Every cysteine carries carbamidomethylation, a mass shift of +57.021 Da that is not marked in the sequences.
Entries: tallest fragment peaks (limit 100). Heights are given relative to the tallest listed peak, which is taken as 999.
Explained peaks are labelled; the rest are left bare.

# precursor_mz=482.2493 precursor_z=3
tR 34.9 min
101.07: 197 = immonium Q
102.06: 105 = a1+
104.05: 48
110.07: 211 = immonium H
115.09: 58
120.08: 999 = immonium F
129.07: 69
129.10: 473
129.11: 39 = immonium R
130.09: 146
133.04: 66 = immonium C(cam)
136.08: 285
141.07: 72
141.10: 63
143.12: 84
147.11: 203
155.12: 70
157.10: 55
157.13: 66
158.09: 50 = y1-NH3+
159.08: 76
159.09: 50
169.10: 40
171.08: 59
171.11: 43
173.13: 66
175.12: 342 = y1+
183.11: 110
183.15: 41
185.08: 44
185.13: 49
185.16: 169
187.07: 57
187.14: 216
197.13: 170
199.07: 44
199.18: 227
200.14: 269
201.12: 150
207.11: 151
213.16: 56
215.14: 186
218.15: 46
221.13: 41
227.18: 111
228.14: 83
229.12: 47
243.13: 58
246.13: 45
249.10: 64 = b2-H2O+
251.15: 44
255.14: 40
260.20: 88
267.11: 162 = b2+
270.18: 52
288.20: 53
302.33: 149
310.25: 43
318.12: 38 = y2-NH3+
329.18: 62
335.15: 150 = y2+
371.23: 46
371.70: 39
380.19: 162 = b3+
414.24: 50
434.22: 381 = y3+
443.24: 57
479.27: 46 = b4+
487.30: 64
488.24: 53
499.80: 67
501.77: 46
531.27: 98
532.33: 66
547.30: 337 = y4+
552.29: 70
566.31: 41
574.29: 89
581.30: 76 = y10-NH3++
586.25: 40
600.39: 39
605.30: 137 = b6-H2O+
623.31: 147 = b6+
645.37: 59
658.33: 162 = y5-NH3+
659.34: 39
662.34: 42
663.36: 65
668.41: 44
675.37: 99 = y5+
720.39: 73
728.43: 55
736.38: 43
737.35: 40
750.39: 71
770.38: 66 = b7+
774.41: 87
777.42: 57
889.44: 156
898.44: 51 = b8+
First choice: EHIVSGFQIVCR
Confidence in the match: 99%
Next best: none in contention
Elemental formula: C63H101N19O18S | Error: -2.2 ppm | Source protein: Protein Translation Elongation factor 2 (EF-2) (QR46_1356, A0A132NX19) | Residues: 717-728 | Organism: Giardia duodenalis | Measured neutral mass: 1443.726 Da | Stretches of unproven order: E1-H2, S5-G6

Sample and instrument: Sample from Giardia duodenalis assemblage B. The sample: strain: WBC6; material: trophozoites; genotype: wild type (untransfected); medium: modified TYI-S-33. For digestion, trypsin was used. Recorded with HCD fragmentation (instrument: Q Exactive HF).